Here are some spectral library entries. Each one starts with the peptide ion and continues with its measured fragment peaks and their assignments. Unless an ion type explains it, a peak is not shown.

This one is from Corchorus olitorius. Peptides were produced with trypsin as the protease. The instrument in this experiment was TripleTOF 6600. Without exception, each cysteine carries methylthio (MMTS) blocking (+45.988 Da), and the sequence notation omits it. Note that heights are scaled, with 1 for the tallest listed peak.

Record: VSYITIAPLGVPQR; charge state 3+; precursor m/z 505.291
1051.67 = 0.19 = y(10)
950.61 = 0.09 = y(9)
837.50 = 0.11 = y(8)
766.45 = 1.00 = y(7)
749.45 = 0.09 = y(7)-NH3
677.37 = 0.09 = b(6)
669.41 = 0.71 = y(6)
659.37 = 0.19 = b(6)-H2O
556.32 = 0.73 = y(5)
517.29 = 0.14 = y(10)-H2O^2
400.23 = 0.90 = y(3)
383.21 = 0.96 = y(3)-NH3
364.19 = 0.19 = internal SYI
332.16 = 0.19 = b(3)-H2O
286.17 = 0.19 = internal TIA
226.12 = 0.33 = internal PQ
215.14 = 0.24 = internal IT
175.12 = 0.28 = y(1)
136.07 = 0.57 = imm Y
Confidence in the match: probable, 90%